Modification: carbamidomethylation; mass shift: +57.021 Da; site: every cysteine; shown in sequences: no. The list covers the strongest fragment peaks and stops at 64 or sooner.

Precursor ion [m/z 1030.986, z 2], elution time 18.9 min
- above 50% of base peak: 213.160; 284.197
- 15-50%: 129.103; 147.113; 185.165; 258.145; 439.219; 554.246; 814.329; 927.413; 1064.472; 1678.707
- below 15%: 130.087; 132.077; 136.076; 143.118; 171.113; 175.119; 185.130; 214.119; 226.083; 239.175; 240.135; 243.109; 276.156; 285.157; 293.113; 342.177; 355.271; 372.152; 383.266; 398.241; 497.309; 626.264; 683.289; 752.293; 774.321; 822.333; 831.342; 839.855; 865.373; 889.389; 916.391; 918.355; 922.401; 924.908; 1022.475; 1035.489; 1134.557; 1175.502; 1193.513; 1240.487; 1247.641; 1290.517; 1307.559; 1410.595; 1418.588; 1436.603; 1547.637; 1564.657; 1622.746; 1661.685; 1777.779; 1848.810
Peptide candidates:
1. VLAVNQENEHLMEDYEK - 0.99
PTMs: none | Chemical formula: C88H137N23O32S | Monoisotopic mass: 2059.9521 Da | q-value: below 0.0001 | From protein: Alpha-actinin-4 (ACTN4, O43707) | Position in protein: 284-300 | Taxon: Homo sapiens | Precursor neutral mass: 2059.957 Da | Residues whose order the peaks leave open: V1-L2
Annotation:
y1-H2O	129.103
y1-NH3	130.087
Y immonium	136.076
int(AV-CO)	143.118
y1	147.113
int(AV)	171.113
int(LA)	185.130
a2	185.165
b2	213.160
int(VN)	214.119
int(NQ)	243.109
y2-H2O	258.145
y2	276.156
b3	284.197
int(AVN)	285.157
int(YE)	293.113
int(VNQ)	342.177
a4	355.271
int(NQE)	372.152
b4	383.266
int(LAVN)	398.241
y3	439.219
b5	497.309
y4	554.246
y5	683.289
y12-NH3++	774.321
y6	814.329
y13-NH3++	831.342
y13++	839.855
y14++	889.389
y15-NH3++	916.391
y15++	924.908
y7	927.413
parent-NH3++	1022.475
y8	1064.472
b10	1134.557
y9-H2O	1175.502
y9	1193.513
b11	1247.641
y10	1307.559
y11-H2O	1418.588
y11	1436.603
y12-NH3	1547.637
y12	1564.657
b14	1622.746
y13-NH3	1661.685
y13	1678.707
y14	1777.779
y15	1848.810

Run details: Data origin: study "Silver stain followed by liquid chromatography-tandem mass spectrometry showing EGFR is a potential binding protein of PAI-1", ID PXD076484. The sample was sourced from Homo sapiens. Sample conditions: strain: Panc-1; material: pancreatic ductal adenocarcinoma cells; treatment: pull-down with bait Flag-PAI-1; extract: anti-Flag immunoprecipitate. For digestion, trypsin was used. Acquisition details: instrument Q Exactive Plus, fragmentation HCD.